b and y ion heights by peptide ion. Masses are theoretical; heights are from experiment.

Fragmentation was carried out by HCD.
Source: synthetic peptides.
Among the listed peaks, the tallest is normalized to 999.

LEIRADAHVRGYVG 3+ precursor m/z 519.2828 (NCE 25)
175.108 190 y2
243.134 191 b2
394.214 185 y7^2+
429.733 898 y8^2+
453.743 149 b8^2+
650.362 210 y6
657.357 234 y12^2+
691.370 999 b12^2+
698.383 719 b6
721.879 169 y13^2+
740.905 322 b13^2+
769.420 140 b7

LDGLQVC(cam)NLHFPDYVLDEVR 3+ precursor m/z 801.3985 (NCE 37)
175.119 202 y1
229.118 468 b2
274.187 374 y2
286.140 927 b3
399.224 64 b4
403.230 405 y3
518.257 105 y4
527.282 23 b5
553.280 28 y9^2+
626.351 6 b6
626.814 16 y10^2+
631.341 188 y5
695.344 41 y11^2+
730.409 89 y6
786.381 15 b7
808.907 10 y13^2+
888.922 57 y14^2+
893.473 398 y7
900.424 42 b8
938.457 43 y15^2+
1002.486 13 y16^2+
1008.500 91 y8
1013.508 12 b9
1087.539 30 y18^2+
1105.552 999 y9
1252.621 356 y10
1389.680 212 y11
1502.764 39 y12
1616.807 18 y13
1776.837 20 y14

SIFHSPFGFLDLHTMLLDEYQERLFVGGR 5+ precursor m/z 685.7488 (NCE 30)
175.119 126 y1
201.123 425 b2
289.162 101 y3
335.171 65 b6^2+
402.746 96 y7^2+
437.216 66 b8^2+
467.267 67 y8^2+
485.251 114 b4
531.296 274 y9^2+
533.937 57 b14^3+
572.283 364 b5
612.828 544 y10^2+
669.336 179 b6
677.349 777 y11^2+
688.683 273 y17^3+
726.377 271 y18^3+
734.863 999 y12^2+
749.878 148 b13^2+
764.720 393 y19^3+
791.405 478 y13^2+
802.414 788 y20^3+
816.404 231 b7
847.947 255 y14^2+
851.437 196 y21^3+
870.444 636 y22^3+
873.425 278 b8
913.467 337 y15^2+
919.467 112 y23^3+
922.464 333 b16^2+
963.991 332 y16^2+
980.829 128 y25^3+